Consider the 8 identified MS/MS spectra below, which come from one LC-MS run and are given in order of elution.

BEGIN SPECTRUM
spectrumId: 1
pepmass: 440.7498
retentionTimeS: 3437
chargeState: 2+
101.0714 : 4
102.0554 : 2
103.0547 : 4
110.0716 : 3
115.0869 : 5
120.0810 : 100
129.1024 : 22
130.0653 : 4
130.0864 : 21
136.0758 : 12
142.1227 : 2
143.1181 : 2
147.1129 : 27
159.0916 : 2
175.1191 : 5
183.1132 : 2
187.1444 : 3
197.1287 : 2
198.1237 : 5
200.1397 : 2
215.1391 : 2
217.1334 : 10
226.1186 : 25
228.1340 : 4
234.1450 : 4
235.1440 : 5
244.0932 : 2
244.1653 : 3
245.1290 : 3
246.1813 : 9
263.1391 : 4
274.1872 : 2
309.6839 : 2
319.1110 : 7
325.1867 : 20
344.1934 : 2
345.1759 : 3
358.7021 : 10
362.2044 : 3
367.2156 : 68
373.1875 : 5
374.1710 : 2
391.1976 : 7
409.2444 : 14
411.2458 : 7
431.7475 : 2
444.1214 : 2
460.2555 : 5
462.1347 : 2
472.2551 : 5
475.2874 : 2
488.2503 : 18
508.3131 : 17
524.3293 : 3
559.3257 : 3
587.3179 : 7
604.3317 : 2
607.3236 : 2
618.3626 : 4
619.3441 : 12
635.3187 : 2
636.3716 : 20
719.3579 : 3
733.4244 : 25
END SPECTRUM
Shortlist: {"FPQVYVK": 0.99}
Annotation:
immonium F: 120.0810
y6²⁺: 367.2156
y1: 147.1129
y6: 733.4244
int. PQ: 226.1186
y1-H2O: 129.1024
y1-NH3: 130.0864
y5: 636.3716
int. PQV: 325.1867
int. PQVY: 488.2503
y4: 508.3131
y3: 409.2444
immonium Y: 136.0758
y5-NH3: 619.3441
y6-NH3²⁺: 358.7021
a2: 217.1334
y2: 246.1813
int. PQVYV: 587.3179
int. QVY: 391.1976
int. PQ-CO: 198.1237
int. VY-CO: 235.1440
b3: 373.1875
b4: 472.2551
int. QV: 228.1340
immonium Q: 101.0714
int. VY: 263.1391
b2: 245.1290
int. VYV: 362.2044
int. QV-CO: 200.1397
a5: 607.3236
b5: 635.3187
precursor-H2O²⁺: 431.7475

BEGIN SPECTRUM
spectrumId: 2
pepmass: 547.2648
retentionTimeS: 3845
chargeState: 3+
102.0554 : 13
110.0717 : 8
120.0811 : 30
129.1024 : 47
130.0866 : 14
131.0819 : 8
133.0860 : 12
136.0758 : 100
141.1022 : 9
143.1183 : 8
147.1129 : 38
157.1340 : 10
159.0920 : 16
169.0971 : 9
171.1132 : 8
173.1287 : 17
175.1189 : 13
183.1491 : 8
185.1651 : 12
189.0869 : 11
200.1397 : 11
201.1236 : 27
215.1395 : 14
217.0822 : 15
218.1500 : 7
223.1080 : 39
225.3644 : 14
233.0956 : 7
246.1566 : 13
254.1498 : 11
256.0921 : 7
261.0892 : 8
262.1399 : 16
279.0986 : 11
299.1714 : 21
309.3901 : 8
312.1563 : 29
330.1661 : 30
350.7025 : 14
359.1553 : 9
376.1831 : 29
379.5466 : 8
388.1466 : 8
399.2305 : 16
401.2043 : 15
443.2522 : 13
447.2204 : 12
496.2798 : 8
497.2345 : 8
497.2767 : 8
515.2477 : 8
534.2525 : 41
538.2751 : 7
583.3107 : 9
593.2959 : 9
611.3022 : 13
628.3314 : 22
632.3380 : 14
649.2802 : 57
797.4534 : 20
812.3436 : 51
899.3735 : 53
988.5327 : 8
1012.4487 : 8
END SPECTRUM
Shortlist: {"ISELANISYDSANDK": 0.99}
Annotation:
immonium Y: 136.0758
y6: 649.2802
y8: 899.3735
y7: 812.3436
y1-H2O: 129.1024
y5: 534.2525
y1: 147.1129
b3: 330.1661
y3: 376.1831
b3-H2O: 312.1563
b2: 201.1236
b6: 628.3314
int. LAN: 299.1714
a2: 173.1287
y2: 262.1399
int. SELA: 401.2043
int. SE: 217.0822
y1-NH3: 130.0866
b4: 443.2522
immonium E: 102.0554
b6-NH3: 611.3022
y4: 447.2204
int. YD: 279.0986
int. SE-CO: 189.0869
y3-NH3: 359.1553
b5-H2O: 496.2798
int. DSAN: 388.1466

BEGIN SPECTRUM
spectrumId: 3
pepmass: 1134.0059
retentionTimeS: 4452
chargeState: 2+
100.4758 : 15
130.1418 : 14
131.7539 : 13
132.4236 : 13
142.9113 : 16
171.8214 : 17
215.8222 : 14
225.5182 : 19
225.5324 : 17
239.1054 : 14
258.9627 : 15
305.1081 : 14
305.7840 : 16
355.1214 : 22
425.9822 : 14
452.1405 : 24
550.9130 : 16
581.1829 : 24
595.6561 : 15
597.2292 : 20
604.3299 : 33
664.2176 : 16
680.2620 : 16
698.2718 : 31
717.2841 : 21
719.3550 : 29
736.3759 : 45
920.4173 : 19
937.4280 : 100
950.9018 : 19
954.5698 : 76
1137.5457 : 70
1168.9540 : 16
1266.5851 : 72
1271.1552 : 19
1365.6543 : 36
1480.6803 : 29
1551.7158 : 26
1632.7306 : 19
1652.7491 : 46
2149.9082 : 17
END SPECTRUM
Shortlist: {"EENNQTADVESISMDENTLK": 0.90}
Annotation:
y8: 937.4280
y11: 1266.5851
y10: 1137.5457
y12: 1365.6543
y5: 604.3299
b6-H2O: 698.2718
y13: 1480.6803
y6: 719.3550
y14: 1551.7158
b3-H2O: 355.1214
b5-H2O: 597.2292

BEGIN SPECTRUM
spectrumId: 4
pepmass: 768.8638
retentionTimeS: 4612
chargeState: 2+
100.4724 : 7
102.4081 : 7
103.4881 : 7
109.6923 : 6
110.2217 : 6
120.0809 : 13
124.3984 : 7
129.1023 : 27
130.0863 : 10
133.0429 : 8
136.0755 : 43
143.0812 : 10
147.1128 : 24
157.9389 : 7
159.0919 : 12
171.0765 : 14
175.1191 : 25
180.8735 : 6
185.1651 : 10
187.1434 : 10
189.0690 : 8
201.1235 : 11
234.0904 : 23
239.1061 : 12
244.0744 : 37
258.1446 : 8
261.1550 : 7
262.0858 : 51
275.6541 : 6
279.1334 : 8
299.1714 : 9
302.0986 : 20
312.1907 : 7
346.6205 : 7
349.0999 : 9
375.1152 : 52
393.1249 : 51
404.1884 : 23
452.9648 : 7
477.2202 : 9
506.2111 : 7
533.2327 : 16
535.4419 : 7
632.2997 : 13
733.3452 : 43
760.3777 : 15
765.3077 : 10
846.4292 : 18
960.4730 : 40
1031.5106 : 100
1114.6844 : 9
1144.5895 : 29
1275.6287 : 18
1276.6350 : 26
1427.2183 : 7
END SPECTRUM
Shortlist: {"C(cam)TMIANLTVEGGDR": 0.99}
Annotation:
y10: 1031.5106
b3-H2O: 375.1152
b2: 262.0858
b3: 393.1249
y7: 733.3452
y9: 960.4730
b2-H2O: 244.0744
y11: 1144.5895
y12+i: 1276.6350
y1: 175.1191
y4: 404.1884
a2: 234.0904
y8: 846.4292
y12: 1275.6287
y5: 533.2327
y6: 632.2997
int. TV: 201.1235
int. IAN: 299.1714
a1: 133.0429
b4: 506.2111

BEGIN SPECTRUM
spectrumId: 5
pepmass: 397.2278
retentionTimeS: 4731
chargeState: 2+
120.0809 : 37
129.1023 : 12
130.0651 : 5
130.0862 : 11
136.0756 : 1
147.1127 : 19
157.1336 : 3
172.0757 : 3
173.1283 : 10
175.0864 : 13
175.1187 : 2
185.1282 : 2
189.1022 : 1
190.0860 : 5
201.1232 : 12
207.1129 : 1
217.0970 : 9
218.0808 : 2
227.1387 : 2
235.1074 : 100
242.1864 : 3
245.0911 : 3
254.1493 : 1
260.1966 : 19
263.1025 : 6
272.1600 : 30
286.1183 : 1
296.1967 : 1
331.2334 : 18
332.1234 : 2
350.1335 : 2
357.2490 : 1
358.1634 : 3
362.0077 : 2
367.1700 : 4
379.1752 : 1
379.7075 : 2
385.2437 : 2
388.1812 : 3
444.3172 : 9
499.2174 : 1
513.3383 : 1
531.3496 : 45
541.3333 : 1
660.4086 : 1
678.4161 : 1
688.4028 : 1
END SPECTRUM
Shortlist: {"DFSLALK": 0.99}
Annotation:
a2: 235.1074
y5: 531.3496
immonium F: 120.0809
int. SLA: 272.1600
y1: 147.1127
y2: 260.1966
y3: 331.2334
int. SL: 201.1232
y1-H2O: 129.1023
y1-NH3: 130.0862
int. SL-CO: 173.1283
y4: 444.3172
b2: 263.1025
int. LA-CO: 157.1336
y2-H2O: 242.1864
b2-H2O: 245.0911
b3-H2O: 332.1234
int. SLAL: 385.2437
int. LA: 185.1282
b3: 350.1335
y5-H2O: 513.3383
y6: 678.4161
y6-H2O: 660.4086
int. SLA-H2O: 254.1493

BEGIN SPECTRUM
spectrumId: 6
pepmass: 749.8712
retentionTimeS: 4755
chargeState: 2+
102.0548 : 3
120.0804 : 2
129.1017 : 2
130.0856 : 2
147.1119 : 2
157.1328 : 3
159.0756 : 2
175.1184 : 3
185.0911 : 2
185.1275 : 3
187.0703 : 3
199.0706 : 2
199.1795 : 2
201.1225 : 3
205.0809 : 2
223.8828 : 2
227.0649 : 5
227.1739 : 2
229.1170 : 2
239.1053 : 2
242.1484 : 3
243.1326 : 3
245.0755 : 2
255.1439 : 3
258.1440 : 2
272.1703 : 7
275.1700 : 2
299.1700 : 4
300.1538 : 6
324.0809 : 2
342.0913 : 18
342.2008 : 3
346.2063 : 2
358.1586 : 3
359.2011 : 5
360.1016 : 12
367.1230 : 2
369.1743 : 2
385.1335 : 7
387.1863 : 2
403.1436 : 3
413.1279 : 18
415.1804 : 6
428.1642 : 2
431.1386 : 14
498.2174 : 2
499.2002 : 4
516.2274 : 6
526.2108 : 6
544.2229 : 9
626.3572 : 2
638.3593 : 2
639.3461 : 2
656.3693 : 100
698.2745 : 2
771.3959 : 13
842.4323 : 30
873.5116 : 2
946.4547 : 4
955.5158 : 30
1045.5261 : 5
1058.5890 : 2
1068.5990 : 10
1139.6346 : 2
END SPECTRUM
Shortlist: {"EDDALLADPSLSPR": 0.99}
Annotation:
y6: 656.3693
y9: 955.5158
y8: 842.4323
b3-H2O: 342.0913
b4-H2O: 413.1279
b4: 431.1386
y7: 771.3959
b3: 360.1016
y10: 1068.5990
b5: 544.2229
y2: 272.1703
a5: 516.2274
b5-H2O: 526.2108
int. DAL: 300.1538
int. DDAL: 415.1804
b2-H2O: 227.0649
y3: 359.2011
y2-NH3: 255.1439
int. AL: 185.1275
y1: 175.1184
a1: 102.0548
int. AL-CO: 157.1328
int. SL: 201.1225
a4: 403.1436
int. DA: 187.0703
y11: 1139.6346
int. LL-CO: 199.1795
y6-H2O: 638.3593
int. DA-CO: 159.0756
y6-NH3: 639.3461
int. PS: 185.0911
int. LL: 227.1739
b2: 245.0755

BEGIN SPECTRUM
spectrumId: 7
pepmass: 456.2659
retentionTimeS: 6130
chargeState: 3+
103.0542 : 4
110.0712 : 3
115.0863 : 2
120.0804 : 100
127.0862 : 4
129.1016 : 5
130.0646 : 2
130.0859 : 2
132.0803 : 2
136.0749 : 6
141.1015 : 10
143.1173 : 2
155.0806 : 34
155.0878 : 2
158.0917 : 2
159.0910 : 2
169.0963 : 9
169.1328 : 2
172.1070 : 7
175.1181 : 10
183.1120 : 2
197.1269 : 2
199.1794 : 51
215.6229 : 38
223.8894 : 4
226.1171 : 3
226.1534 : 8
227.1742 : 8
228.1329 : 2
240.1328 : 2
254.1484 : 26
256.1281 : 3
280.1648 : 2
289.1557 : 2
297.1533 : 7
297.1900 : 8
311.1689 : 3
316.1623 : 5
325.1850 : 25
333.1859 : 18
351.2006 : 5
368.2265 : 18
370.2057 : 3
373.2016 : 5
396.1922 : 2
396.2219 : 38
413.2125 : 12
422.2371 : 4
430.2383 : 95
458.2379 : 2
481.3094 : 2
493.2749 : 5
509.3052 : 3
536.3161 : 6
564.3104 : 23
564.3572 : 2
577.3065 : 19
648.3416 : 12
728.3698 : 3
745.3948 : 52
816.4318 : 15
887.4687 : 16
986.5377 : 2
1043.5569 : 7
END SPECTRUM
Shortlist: {"LIPGVAAPAFPGTR": 0.99}
Annotation:
immonium F: 120.0804
y4: 430.2383
y7: 745.3948
a2: 199.1794
int. PGVAA: 396.2219
y4²⁺: 215.6229
int. PG: 155.0806
int. PGV: 254.1484
int. PGVA: 325.1850
y5: 577.3065
y3: 333.1859
y9: 887.4687
y8: 816.4318
y4-NH3: 413.2125
y6: 648.3416
y1: 175.1181
int. AP-CO: 141.1015
int. AP: 169.0963
b2: 227.1742
y11: 1043.5569
y7²⁺: 373.2016
y3-NH3: 316.1623
int. PGVAAP: 493.2749
int. PG-CO: 127.0862
int. AAPA: 311.1689
int. PGT: 256.1281
y7-NH3: 728.3698
y1-NH3: 158.0917
y10: 986.5377
int. AAP: 240.1328
int. GVA: 228.1329
y5²⁺: 289.1557

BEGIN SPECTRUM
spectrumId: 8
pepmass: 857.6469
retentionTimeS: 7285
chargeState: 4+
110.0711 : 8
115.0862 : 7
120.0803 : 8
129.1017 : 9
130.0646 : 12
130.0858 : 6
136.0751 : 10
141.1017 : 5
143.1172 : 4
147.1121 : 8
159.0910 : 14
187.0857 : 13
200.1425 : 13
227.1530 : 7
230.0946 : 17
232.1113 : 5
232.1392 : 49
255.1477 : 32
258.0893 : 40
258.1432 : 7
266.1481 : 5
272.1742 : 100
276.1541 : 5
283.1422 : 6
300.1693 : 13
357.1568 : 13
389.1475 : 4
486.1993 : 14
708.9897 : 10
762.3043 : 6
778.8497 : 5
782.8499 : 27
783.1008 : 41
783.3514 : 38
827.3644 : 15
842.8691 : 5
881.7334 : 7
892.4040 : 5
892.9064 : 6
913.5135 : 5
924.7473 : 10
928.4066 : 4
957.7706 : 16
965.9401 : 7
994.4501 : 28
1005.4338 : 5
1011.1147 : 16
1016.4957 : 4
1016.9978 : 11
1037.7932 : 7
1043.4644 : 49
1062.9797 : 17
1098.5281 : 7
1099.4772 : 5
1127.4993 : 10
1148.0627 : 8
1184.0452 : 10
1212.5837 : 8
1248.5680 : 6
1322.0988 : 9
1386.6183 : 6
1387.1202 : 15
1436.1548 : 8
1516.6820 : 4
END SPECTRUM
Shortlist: {"WIPC(cam)VEFELEHGFVYREHGNTPGYYDGR": 0.99}
Annotation:
a2: 272.1742
y26³⁺: 1043.4644
y2: 232.1392
y26⁴⁺+i: 783.1008
int. PC(cam): 258.0893
y26⁴⁺+2i: 783.3514
y17²⁺: 994.4501
y26⁴⁺: 782.8499
y18²⁺: 1062.9797
int. PC(cam)-CO: 230.0946
y25³⁺: 1011.1147
y24³⁺: 957.7706
y7: 827.3644
y23²⁺+i: 1387.1202
int. PC(cam)VE: 486.1993
immonium W: 159.0910
int. PC(cam)V: 357.1568
b2: 300.1693
y19²⁺: 1127.4993
y23³⁺: 924.7473
immonium Y: 136.0751
y20²⁺: 1184.0452
y18³⁺: 708.9897
y22²⁺: 1322.0988
immonium F: 120.0803
immonium H: 110.0711
y24²⁺: 1436.1548
y22³⁺: 881.7334
y16²⁺: 965.9401
y21²⁺: 1248.5680
int. PC(cam)VEFE: 762.3043
y15²⁺+i: 892.9064
y23²⁺: 1386.6183
y10: 1099.4772
y15²⁺: 892.4040
y14²⁺: 842.8691
y8: 928.4066
int. C(cam)VE: 389.1475

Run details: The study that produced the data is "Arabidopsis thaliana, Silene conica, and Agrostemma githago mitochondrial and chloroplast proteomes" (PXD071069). Experimental condition: organism: Arabidopsis thaliana; strain: Col-0; material: purified chloroplasts from rosette leaves; time: about 9 weeks after sowing; medium: potting mix, short day (10 h light); extract: PreOmics iST lysis, S-trap tryptic digest. The protease here was trypsin. Run on Q Exactive HF, fragmented with HCD.